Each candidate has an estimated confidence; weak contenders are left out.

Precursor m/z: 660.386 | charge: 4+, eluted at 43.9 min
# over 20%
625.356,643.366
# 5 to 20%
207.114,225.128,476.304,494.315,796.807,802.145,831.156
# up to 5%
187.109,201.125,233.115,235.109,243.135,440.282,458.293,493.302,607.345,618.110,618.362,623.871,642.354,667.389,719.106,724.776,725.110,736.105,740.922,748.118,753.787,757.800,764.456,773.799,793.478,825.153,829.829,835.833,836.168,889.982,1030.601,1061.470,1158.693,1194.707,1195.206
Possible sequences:
#1 FSLEELRVAGIHKKVARTIGISVD (confidence 90%)
Matched intensity: 20%; Bonds covered: 9 of 23; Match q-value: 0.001; Species: Homo sapiens; Precursor neutral mass: 2637.515 Da; Residues whose order the peaks leave open: E4-K13, V15-G20
Peak labels: 207.114 [a2], 233.115 [y2], 235.109 [b2], 736.105 [b20+++], 740.922 [b13++], 764.456 [y21+++], 773.799 [b21+++], 802.145 [y22+++], 831.156 [y23+++], 835.833 [b23+++], 836.168 [b23+++ 13C], 1030.601 [y10], 1158.693 [y11], 1194.707 [b22-H2O++], 1195.206 [b22-NH3++]

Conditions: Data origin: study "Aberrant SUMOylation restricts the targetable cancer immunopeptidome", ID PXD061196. The biological material was derived from Homo sapiens. Cells lysed in 1% CHAPS; HLA-A/B/C complexes immunopurified with W6/32 antibody, peptides eluted with 1% TFA, C18 desalted; nano-LC-MS/MS data-dependent acquisition on Orbitrap, unspecific Byonic search with netMHCpan binding assignment. Recorded for this sample: strain: Karpas-1106P; material: cells (cell line); health: primary mediastinal large B-cell lymphoma; extract: HLA class-I bound peptides (W6/32 immunopurification). Prep note: protease digestion skipped. The fragmentation method was HCD, and the measurements were made on Q Exactive.